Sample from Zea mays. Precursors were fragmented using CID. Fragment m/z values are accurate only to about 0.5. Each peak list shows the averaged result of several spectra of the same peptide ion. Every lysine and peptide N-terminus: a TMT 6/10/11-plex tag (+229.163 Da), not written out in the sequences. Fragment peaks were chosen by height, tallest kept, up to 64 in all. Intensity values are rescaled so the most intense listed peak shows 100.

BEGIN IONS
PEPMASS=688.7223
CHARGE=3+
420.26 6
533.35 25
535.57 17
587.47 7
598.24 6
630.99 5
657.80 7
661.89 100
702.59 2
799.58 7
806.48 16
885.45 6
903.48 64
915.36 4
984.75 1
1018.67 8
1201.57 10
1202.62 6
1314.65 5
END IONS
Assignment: KVLTM[+15.9949]NPSGELSSAR (high)
Mods: oxidation on M5
Formula: C82[13C]8H156N22[15N]2O28S
Theoretical neutral mass: 2063.1451 Da
Share of listed intensity explained: 43%
Backbone bonds with an ion: 6 of 14
Protein: Phenylalanine/tyrosine ammonia-lyase (PAL1, Q8VXG7)
Location: 533-547
Organism: Zea mays
What each peak is:
- y9, 903.48
- y5, 533.35
- y8, 806.48
- b3, 799.58
- b1, 587.47
- y9-H2O, 885.45
- y4, 420.26